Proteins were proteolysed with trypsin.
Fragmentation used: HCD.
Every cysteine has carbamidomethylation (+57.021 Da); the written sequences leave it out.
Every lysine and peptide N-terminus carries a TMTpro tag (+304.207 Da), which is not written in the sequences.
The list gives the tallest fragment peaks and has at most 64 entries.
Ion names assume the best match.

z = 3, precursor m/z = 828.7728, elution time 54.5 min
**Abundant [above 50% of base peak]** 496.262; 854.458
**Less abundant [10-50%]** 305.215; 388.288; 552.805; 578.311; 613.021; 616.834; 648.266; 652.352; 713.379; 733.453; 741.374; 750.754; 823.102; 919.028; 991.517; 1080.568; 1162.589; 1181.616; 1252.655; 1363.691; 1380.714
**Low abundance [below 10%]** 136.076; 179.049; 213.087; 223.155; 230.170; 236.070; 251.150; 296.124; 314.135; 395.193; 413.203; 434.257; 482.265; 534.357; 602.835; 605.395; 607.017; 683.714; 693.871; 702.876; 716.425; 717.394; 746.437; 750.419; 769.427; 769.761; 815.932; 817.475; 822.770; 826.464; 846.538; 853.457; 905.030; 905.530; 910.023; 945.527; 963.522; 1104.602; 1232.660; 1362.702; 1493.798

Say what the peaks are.
179.049	y1
236.070	y2
648.266	y6
1080.568	y7
1181.616	y8
1252.655	y9
1380.714	y10
1493.798	y11
815.932	y12²⁺
434.257	b1
578.311	b3
741.374	b4
854.458	b5
991.517	b6
496.262	b6²⁺
1104.602	b7
552.805	b7²⁺
1232.660	b8
616.834	b8²⁺
652.352	b9²⁺
702.876	b10²⁺
919.028	b11²⁺
1362.702	y10-H2O
1363.691	y10-NH3
693.871	b10-H2O²⁺
910.023	b11-H2O²⁺
713.379	a4
826.464	a5
963.522	a6
822.770	parent-H2O³⁺
823.102	parent-NH3³⁺
213.087	int(PD)
223.155	int(LH-CO)
251.150	int(LH)
296.124	int(PDT-H2O)
314.135	int(PDT)
413.203	int(PDTV)
534.357	int(TK)
605.395	int(ATK)
733.453	int(QATK)
746.437	int(TKPD)
136.076	imm(Y)
305.215	cleaved tag

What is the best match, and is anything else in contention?
ESGYLHIQATKPDTVGC [0.99]

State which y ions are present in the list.
y1, y2, y6, y7, y8, y9, y10, y11 and y12.

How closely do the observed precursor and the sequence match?
Calculated m/z 828.7731 implies an error of -0.4 ppm.

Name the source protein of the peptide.
Epoxide hydrolase 1 (Ephx1, Q9D379), residues 296 to 312.

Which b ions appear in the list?
b1, b3, b4, b5, b6, b7, b8, b9, b10 and b11.